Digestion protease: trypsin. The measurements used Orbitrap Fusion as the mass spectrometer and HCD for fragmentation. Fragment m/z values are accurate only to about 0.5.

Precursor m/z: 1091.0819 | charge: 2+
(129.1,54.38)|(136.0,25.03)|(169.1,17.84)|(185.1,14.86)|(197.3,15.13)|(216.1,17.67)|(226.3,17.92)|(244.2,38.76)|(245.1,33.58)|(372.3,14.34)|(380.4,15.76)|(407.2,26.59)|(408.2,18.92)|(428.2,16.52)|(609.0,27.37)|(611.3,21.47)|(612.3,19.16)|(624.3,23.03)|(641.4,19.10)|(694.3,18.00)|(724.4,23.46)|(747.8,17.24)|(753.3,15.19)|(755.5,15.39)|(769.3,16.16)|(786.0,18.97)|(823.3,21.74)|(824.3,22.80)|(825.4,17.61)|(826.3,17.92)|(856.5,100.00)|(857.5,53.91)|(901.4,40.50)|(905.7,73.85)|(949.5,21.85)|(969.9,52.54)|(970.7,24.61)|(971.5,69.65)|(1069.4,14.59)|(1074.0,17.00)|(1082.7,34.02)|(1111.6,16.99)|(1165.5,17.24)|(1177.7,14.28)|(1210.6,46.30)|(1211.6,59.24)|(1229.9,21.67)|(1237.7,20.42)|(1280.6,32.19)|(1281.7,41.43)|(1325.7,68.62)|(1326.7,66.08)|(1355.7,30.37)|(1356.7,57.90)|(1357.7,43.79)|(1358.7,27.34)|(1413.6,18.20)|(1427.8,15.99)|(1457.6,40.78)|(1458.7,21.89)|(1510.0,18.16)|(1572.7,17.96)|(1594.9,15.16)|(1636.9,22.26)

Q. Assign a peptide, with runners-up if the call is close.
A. IEELRLFPPDDSPLPVTSR
ID confidence: 99%

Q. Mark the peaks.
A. y7 (769.3) | y8 (856.5) | y9 (971.5) | y12 (1280.6) | y13 (1427.8) | y16++ (905.7) | y17++ (969.9) | b3 (372.3) | b5 (641.4) | b7 (901.4) | b10 (1210.6) | b11 (1325.7) | b13++ (755.5) | y2-H2O (244.2) | y11-H2O (1165.5) | b5-NH3 (624.3) | a14 (1594.9) | y8 iso1 (857.5) | b11 iso1 (1326.7)

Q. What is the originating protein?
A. RRM domain-containing protein (XELAEV_18022953mg, A0A974HP86), residues 32 to 50; number of other genes with the same peptide: 2.

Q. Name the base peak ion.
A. Peak m/z 856.5 -> y8: the last 8 residues (SPLPVTSR), charge 1+.

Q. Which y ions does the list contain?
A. y7, y8, y9, y12, y13, y16 and y17.

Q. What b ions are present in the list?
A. b3, b5, b7, b10, b11 and b13.